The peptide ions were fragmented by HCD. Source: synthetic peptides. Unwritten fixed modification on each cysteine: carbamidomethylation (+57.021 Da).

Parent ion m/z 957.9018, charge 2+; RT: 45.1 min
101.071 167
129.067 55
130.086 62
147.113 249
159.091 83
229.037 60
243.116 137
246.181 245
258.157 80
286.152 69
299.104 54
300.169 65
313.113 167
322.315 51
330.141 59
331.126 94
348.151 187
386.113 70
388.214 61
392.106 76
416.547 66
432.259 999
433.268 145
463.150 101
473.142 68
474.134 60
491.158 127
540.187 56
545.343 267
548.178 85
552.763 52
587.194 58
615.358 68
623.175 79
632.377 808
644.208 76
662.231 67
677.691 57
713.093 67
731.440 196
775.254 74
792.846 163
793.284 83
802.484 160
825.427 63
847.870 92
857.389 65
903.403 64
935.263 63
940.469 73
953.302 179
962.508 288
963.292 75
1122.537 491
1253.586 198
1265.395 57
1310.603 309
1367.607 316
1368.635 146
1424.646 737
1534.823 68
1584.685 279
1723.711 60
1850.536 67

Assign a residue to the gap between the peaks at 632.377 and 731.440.
Peak-to-peak difference 99.063; matches valine (V), residue mass 99.068.

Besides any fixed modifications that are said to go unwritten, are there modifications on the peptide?
Negative.

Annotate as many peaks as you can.
  147.113 y1
  246.181 y2
  432.259 y3
  545.343 y4
  632.377 y5
  731.440 y6
  802.484 y7
  962.508 y8
  1122.537 y9
  1253.586 y10
  1310.603 y11
  1367.607 y12
  1424.646 y13
  1584.685 y14
  792.846 y14²⁺
  331.126 b3
  491.158 b4
  548.178 b5
  662.231 b7
  953.302 b9
  130.086 y1-NH3
  615.358 y5-NH3
  552.763 y9-H2O²⁺
  847.870 y15-H2O²⁺
  313.113 b3-H2O
  473.142 b4-H2O
  474.134 b4-NH3
  587.194 b6-H2O
  644.208 b7-H2O
  775.254 b8-H2O
  935.263 b9-H2O
  1265.395 b12-H2O
  286.152 internal WV
  300.169 internal IW
  392.106 internal CCA
  101.071 imm(Q)
  159.091 imm(W)

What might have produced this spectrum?
DSQCGGGMCCAVSIWVK, 99%